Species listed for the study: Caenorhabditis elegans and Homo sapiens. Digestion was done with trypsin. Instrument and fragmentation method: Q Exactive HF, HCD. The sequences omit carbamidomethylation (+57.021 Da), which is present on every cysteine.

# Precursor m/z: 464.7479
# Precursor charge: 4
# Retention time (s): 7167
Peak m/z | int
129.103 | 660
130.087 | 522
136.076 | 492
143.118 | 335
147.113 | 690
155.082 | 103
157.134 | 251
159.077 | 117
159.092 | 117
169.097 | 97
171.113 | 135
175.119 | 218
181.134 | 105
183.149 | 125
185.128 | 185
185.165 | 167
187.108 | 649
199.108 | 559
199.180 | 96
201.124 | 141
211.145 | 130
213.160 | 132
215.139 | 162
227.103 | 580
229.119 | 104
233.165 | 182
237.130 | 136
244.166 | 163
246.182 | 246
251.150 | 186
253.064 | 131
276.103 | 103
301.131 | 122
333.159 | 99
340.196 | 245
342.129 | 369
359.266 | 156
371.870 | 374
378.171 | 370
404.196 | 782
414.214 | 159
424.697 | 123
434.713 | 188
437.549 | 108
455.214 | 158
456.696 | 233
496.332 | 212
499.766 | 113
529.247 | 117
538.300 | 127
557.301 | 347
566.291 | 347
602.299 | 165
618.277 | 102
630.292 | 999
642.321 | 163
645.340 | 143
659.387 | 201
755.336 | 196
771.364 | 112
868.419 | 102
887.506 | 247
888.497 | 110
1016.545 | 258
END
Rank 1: KGM(ox)APELPEDLYHLVK [99%]
Elemental formula: C84H134N20O25S | Intensity explained: 52% | Measured neutral mass: 1854.962 Da | Cleavage: one end was not made by the enzyme
Fragment assignments:
147.113 → y1
246.182 → y2
359.266 → y3
659.387 → y5
887.506 → y7
1016.545 → y8
557.301 → y9²⁺
371.870 → y9³⁺
333.159 → b3
404.196 → b4
630.292 → b6
129.103 → y1-H2O
130.087 → y1-NH3
499.766 → y8-H2O²⁺
169.097 → b2-NH3
340.196 → b4-CH4SO
566.291 → b6-CH4SO
602.299 → a6
276.103 → internal GM(ox)A
342.129 → internal PED
414.214 → internal LYH
455.214 → internal LPED
618.277 → internal PEDLY
755.336 → internal PEDLYH
136.076 → imm. Y